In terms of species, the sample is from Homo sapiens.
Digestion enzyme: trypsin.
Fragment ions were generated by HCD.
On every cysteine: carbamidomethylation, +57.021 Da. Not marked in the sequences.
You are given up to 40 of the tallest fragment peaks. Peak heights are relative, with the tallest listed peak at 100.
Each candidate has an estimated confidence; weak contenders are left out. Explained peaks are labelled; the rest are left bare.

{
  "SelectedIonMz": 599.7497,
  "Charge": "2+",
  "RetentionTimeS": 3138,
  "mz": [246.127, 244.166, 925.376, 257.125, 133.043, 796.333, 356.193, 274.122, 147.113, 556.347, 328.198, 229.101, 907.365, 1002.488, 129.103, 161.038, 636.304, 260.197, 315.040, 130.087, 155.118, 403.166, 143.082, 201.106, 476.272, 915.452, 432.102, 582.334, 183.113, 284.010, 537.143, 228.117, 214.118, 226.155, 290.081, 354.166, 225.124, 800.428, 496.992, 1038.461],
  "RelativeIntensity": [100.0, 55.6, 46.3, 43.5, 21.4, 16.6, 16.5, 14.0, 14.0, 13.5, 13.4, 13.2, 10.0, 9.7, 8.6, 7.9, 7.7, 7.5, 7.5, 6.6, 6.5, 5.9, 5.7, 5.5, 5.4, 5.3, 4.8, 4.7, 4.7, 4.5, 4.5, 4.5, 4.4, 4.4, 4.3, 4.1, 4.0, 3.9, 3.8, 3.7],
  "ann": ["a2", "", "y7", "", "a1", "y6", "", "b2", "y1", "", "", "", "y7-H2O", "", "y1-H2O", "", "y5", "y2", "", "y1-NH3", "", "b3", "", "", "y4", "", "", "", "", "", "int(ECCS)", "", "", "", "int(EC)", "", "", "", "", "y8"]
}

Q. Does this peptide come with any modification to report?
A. Nope.

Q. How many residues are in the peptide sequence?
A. Peptide length = 9 residues.

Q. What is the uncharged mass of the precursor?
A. 1197.485 Da; that is (m/z − 1.00728) times 2.

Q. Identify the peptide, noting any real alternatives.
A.
- CIECCSEIK [99%]

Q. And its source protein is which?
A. Zinc finger protein 280D (ZNF280D, Q6N043), residues 626 to 634.